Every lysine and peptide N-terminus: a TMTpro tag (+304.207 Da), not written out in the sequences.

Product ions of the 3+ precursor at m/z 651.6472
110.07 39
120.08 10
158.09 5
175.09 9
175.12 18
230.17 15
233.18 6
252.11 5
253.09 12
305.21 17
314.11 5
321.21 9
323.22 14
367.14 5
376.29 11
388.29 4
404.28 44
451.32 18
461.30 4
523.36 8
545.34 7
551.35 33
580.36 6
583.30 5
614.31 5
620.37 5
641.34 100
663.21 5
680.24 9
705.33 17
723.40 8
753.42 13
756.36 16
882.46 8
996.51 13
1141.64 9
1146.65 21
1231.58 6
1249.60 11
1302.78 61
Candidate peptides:
- VFW[+15.9949]ENHDPTQGM[+15.9949]R [fair, 65%]
- VFW[+15.9949]ENHDP[+15.9949]TQGMR [speculative, 25%]
The site of the modification is ambiguous.
Source protein: Mitochondrial peptide methionine sulfoxide reductase (Msra, Q9D6Y7)
Protein's organism: Mus musculus
Peaks accounted for, taking the likeliest candidate: [(641.34, "y6-CH4SO"), (404.28, "b1"), (110.07, "H immonium"), (551.35, "b2"), (175.12, "y1"), (705.33, "y6"), (305.21, "intact tag"), (756.36, "y7-CH4SO"), (996.51, "b5"), (753.42, "b3"), (376.29, "a1"), (120.08, "F immonium"), (523.36, "a2"), (882.46, "b4"), (1231.58, "b7-NH3"), (367.14, "int(NHD)"), (158.09, "y1-NH3")]

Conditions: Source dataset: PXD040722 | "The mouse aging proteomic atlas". The sample comes from Mus musculus. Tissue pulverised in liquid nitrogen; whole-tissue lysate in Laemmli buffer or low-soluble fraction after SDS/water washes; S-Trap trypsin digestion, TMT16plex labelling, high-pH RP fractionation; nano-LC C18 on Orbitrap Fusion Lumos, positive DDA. The enzyme used for digestion was trypsin. Run on Orbitrap Fusion Lumos.